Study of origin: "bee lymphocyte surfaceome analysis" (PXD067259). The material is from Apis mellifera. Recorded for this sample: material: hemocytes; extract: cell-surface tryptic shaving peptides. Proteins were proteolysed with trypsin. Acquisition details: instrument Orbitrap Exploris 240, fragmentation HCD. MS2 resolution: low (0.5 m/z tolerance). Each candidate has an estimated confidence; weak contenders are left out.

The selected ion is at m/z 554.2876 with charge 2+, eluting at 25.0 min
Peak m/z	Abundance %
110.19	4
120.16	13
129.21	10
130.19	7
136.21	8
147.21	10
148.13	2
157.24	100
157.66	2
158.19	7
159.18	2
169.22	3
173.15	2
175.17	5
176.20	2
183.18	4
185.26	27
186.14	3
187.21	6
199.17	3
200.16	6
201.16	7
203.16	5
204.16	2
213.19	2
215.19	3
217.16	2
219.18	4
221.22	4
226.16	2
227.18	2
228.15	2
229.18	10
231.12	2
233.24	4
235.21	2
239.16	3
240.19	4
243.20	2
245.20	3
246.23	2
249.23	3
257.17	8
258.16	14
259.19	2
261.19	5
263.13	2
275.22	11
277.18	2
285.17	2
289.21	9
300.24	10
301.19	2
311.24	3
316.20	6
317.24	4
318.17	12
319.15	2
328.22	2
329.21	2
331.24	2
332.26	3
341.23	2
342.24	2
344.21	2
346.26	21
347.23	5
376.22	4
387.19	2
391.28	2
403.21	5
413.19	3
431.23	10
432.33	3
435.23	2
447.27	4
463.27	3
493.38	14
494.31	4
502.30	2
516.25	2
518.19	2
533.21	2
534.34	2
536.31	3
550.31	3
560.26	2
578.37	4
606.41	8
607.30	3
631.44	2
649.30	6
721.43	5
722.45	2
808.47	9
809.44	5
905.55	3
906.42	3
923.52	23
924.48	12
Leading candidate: ALDSDLFAQK (confidence 99%)
Modified residues: none
Formula: C49H78N12O17
Precursor mass error: -0.1 ppm
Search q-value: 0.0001
Species: Apis mellifera
Measured neutral mass: 1106.561 Da
Stretches of unproven order: A1-L2
Peak identities: 147.21: y1; 275.22: y2; 346.26: y3; 493.38: y4; 606.41: y5; 721.43: y6; 808.47: y7; 923.52: y8; 185.26: b2; 300.24: b3; 502.30: b5; 129.21: y1-H2O; 257.17: y2-H2O; 258.16: y2-NH3; 329.21: y3-NH3; 905.55: y8-H2O; 157.24: a2; 120.16: immonium F; 494.31: y4 iso1; 607.30: y5 iso1; 722.45: y6 iso1; 809.44: y7 iso1; 924.48: y8 iso1